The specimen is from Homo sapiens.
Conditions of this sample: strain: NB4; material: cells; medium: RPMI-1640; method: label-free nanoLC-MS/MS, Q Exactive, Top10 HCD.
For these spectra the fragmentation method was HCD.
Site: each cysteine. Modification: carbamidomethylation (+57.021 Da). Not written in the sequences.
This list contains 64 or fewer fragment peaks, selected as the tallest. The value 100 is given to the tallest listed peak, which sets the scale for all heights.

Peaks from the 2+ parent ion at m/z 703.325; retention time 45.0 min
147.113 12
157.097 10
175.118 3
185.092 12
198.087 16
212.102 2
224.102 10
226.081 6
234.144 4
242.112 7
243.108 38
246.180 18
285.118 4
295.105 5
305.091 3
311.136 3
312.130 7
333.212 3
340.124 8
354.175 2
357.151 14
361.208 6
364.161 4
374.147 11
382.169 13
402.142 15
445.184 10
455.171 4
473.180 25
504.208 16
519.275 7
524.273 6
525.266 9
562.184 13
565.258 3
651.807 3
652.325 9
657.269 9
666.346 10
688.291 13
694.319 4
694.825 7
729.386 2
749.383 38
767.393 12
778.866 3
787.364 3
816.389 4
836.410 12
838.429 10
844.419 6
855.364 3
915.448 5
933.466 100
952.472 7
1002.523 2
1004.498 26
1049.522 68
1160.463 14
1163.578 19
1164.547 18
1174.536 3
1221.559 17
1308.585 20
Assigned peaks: y1 +K at 147.113, y2 +V at 246.180, y3 +D at 361.208, y4 +Y at 524.273, y6 +GA at 652.325, y7 +P at 749.383, y8 +S at 836.410, y9 +P at 933.466, y10 +A at 1004.498, y11 +C at 1164.547, y12 +G at 1221.559, y13 +S at 1308.585, b2 +PS at 185.092, b3 +G at 242.112, b4 +C at 402.142, b5 +A at 473.180, b7 +PS at 657.269, b12 at 1160.463, y9-H2O at 915.448, b3-H2O at 224.102, b5-H2O at 455.171, a2 at 157.097, a4 at 374.147, a5 at 445.184, parent-H2O^2 at 694.319, SGC internal at 305.091, PGAYD internal at 504.208
Proposed peptide: PSGCAPSPGAYDVK
Estimated confidence: 0.99
Modifications: only the fixed ones
Theoretical neutral mass: 1404.6344 Da
Backbone bonds with an ion: 12 of 13
Source protein: Hyaluronan mediated motility receptor (HMMR, O75330)
Taxon: Homo sapiens
Order taken from the database: G9-A10